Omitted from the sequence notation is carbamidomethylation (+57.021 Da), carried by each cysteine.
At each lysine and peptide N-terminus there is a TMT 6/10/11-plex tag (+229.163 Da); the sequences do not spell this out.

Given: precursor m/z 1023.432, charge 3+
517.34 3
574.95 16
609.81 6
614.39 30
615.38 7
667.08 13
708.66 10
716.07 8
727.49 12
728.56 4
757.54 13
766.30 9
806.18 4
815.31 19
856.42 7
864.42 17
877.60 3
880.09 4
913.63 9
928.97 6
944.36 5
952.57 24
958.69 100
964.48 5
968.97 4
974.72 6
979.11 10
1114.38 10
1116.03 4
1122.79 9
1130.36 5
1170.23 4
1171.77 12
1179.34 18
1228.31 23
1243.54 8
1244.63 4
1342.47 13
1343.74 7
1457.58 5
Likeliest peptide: SQTTTERDS[Phospho]DT[Phospho]DVEEEELPVENR - favoured
Neutral mass: 3067.274 Da
Peak labels:
* 574.95 = b8++
* 614.39 = y5
* 615.38 = y5 iso1
* 667.08 = b10-H3PO4++
* 716.07 = b10++
* 727.49 = y6
* 728.56 = y6 iso1
* 757.54 = b11-H3PO4++
* 806.18 = b11++
* 815.31 = b12-H3PO4++
* 856.42 = y7
* 913.63 = b13++
* 928.97 = b14-H3PO4++
* 968.97 = b14-H2O++
* 1114.38 = y9
* 1122.79 = b17-H3PO4++
* 1171.77 = b17++
* 1179.34 = b18-H3PO4++
* 1228.31 = b18++
* 1243.54 = y10
* 1244.63 = y10 iso1
* 1342.47 = y11
* 1457.58 = y12

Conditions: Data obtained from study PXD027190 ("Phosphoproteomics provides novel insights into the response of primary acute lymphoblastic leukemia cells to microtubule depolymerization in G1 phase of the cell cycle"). The sample comes from Homo sapiens. Recorded for this sample: strain: ALL-5 primary acute lymphoblastic leukemia cells; material: cells (G1 phase, elutriated); health: acute lymphoblastic leukemia; medium: Iscove's Modified Dulbecco's Medium with supplements; extract: phosphopeptide enriched (TiO2 and Fe-NTA). Protease: trypsin. Which instrument? Orbitrap Fusion Lumos. The fragment scans are low resolution (about ±0.5 m/z).